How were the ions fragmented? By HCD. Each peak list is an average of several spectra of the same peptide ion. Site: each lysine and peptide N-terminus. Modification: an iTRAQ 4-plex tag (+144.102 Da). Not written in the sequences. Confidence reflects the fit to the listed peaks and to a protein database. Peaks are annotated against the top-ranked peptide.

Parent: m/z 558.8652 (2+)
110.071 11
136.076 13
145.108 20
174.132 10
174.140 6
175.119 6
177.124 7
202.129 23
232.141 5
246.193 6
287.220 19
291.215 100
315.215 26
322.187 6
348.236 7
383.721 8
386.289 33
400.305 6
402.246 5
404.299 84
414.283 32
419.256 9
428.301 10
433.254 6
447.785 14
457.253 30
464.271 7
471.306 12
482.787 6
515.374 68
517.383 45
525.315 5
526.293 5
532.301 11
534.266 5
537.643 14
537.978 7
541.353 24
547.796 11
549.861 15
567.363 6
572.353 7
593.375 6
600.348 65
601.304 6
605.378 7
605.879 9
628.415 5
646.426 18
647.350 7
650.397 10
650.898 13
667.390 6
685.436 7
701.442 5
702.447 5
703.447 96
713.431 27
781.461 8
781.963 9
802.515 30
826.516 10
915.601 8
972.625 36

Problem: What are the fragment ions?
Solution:
  145.108 tag ion
  202.129 b1
  287.220 a2
  291.215 y1
  315.215 b2
  386.289 a3
  404.299 y2
  414.283 b3
  471.306 b4
  517.383 y3
  549.861 precursor-18^2
  572.353 a5
  600.348 b5
  628.415 y4-18
  646.426 y4
  685.436 y5-18
  703.447 y5
  713.431 b6
  802.515 y6
  826.516 b7
  915.601 y7

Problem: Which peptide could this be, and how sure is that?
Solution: GLVGEIIK, probability 0.99

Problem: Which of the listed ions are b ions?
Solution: b1, b2, b3, b4, b5, b6 and b7.